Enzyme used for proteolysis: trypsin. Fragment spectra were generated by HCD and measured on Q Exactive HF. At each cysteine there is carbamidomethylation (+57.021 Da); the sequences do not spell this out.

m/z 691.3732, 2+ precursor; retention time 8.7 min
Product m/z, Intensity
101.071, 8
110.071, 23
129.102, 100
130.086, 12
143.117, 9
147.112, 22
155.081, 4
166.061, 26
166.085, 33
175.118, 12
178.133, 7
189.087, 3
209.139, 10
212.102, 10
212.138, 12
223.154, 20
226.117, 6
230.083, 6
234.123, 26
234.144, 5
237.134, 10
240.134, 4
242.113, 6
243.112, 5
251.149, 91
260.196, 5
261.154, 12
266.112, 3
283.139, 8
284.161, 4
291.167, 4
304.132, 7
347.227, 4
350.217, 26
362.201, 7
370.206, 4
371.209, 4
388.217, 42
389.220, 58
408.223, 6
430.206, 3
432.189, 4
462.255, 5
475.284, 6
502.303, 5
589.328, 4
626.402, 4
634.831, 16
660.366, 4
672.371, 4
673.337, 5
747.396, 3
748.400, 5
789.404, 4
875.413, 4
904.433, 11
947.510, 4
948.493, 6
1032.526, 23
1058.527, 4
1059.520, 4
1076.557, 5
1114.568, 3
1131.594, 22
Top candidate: LHVKDEANQSIK
Reliability: firm, 99%
Molecular formula: C59H100N18O20; Precursor error: -3.1 ppm; Share of listed intensity explained: 49%; Bonds covered: 11 of 11; Observed mass: 1380.732 Da; Order not fixed by the main ion series: none
Ion assignments: immonium Q = 101.071, immonium H = 110.071, y1-H2O = 129.102, y1-NH3 = 130.086, y1 = 147.112, a2 = 223.154, b2 = 251.149, y2 = 260.196, y3 = 347.227, b3 = 350.217, y4 = 475.284, y5 = 589.328, y11²⁺ = 634.831, y6 = 660.366, y7 = 789.404, y8 = 904.433, y9 = 1032.526, y10-NH3 = 1114.568, y10 = 1131.594